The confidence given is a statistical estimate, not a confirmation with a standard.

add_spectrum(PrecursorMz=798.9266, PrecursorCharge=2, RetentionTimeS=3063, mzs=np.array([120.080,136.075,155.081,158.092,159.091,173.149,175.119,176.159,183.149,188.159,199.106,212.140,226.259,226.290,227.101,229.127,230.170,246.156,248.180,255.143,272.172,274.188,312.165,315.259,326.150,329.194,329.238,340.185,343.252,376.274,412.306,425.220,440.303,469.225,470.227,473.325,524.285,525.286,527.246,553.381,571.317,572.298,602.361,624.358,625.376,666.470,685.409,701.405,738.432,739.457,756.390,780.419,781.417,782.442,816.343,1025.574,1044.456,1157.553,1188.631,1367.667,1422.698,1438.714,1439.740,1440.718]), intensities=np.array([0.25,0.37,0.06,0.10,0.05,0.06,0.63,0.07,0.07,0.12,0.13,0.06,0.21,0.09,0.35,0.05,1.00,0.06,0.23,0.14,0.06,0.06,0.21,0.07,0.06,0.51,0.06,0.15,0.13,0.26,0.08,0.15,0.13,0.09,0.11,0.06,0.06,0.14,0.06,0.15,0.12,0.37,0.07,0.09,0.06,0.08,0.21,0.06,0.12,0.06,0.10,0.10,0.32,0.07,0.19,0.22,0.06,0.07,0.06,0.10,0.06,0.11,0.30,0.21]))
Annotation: 230.170 -> intact tag; 175.119 -> y1+; 136.075 -> Y immonium; 1025.574 -> b7+; 816.343 -> y6+; 553.381 -> b3+; 440.303 -> b2+; 158.092 -> y1-NH3+; 666.470 -> b4+; 412.306 -> a2+; 1157.553 -> y9+; 1188.631 -> b8+; 246.156 -> y2+; 1044.456 -> y8+; 229.127 -> y2-NH3+
Leading candidate: (+229.16)-PLLIDEDYYAR
Est. probability: 0.99
Modifications: a TMT 6/10/11-plex tag on the N-terminus; Precursor error: -0.7 ppm; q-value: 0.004; Protein's organism: Homo sapiens; Peptide ends: one end was not made by the enzyme; Residues the ladder does not order: P1-L2, E6-D7

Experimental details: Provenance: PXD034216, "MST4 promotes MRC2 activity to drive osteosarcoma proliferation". In terms of species, the sample is from Homo sapiens. The sample: strain: SaOS-2; material: osteosarcoma cells; tmt mix: MST4 overexpression and empty vector control, three replicates each. The peptides result from digestion with trypsin. Fragment spectra were generated by HCD and measured on Orbitrap Fusion.